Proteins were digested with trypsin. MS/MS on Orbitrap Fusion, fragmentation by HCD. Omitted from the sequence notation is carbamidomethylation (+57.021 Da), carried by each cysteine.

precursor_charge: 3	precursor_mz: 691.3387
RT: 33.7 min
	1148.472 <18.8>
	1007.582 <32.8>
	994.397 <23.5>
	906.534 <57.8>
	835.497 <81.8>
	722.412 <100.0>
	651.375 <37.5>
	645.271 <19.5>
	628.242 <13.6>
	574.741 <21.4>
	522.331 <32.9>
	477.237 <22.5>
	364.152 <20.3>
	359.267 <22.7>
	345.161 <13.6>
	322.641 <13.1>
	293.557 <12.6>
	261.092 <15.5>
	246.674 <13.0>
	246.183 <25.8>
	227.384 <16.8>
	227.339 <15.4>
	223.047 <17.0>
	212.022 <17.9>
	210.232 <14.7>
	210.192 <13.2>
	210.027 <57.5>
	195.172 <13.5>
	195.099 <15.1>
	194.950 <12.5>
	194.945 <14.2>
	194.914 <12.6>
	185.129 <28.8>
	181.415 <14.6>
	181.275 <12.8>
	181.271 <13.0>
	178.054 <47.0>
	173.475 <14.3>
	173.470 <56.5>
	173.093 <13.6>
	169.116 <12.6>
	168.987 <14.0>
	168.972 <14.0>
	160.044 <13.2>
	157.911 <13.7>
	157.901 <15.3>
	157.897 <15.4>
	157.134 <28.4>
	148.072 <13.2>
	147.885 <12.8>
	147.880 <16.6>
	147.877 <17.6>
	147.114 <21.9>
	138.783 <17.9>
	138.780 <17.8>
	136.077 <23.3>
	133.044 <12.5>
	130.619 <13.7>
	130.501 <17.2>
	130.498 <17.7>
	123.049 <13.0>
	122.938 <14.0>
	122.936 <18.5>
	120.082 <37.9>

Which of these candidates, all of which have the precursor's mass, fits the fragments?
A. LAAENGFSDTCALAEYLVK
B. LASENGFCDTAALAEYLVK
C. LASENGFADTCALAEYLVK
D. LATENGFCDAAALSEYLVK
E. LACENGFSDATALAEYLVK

Candidate E.

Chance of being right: 99%
Peak labels: 147.114 [y1 +K]; 246.183 [y2 +V]; 359.267 [y3 +L]; 522.331 [y4 +Y]; 651.375 [y5 +E]; 722.412 [y6 +A]; 835.497 [y7 +L]; 906.534 [y8 +A]; 1007.582 [y9 +T]; 185.129 [b2 +LA]; 345.161 [b3 +C]; 645.271 [b6 +ENG]; 994.397 [b9 +FSD]; 628.242 [b6-NH3]; 1148.472 [b11-H2O]; 157.134 [a2]; 173.093 [internal-AT]; 364.152 [internal-AEY]; 477.237 [internal-LAEY]; 120.082 [F immonium]; 133.044 [C(cam) immonium]; 136.077 [Y immonium]